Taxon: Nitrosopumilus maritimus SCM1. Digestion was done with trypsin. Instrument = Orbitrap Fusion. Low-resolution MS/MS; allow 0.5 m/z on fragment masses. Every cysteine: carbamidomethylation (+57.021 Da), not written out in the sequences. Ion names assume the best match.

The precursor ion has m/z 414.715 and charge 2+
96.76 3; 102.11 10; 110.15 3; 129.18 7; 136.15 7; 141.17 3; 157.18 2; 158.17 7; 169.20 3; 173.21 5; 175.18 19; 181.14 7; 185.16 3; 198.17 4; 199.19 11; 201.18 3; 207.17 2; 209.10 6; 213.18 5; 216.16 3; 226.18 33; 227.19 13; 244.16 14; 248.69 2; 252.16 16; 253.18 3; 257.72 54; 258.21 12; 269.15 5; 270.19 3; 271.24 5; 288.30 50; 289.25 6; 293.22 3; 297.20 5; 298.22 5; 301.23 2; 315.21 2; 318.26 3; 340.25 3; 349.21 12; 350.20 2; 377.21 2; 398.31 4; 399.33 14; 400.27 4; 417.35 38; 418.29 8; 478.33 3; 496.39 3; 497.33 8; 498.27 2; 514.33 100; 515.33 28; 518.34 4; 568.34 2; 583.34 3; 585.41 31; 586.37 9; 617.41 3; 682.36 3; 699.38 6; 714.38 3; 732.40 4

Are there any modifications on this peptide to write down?
No modifications to list.

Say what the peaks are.
mz,ion
102.11,a1
157.18,y1-H2O
158.17,y1-NH3
175.18,y1
216.16,a2
226.18,b2-H2O
244.16,b2
257.72,y4(2+)
271.24,y2-NH3
288.30,y2
297.20,b3-H2O
315.21,b3
399.33,y3-H2O
417.35,y3
418.29,y3 isotope
496.39,y4-H2O
497.33,y4-NH3
498.27,y4-NH3 isotope
514.33,y4
515.33,y4 isotope
568.34,y5-NH3
585.41,y5
586.37,y5 isotope
699.38,y6

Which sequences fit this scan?
ENAPELR
Conf.: confident, 99%

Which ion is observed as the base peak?
The ion observed at m/z 514.33 is y4. It represents the last 4 residues (PELR), charge 1+.

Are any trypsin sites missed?
Missed sites: 0.

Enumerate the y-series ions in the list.
y1, y2, y3, y4, y5 and y6.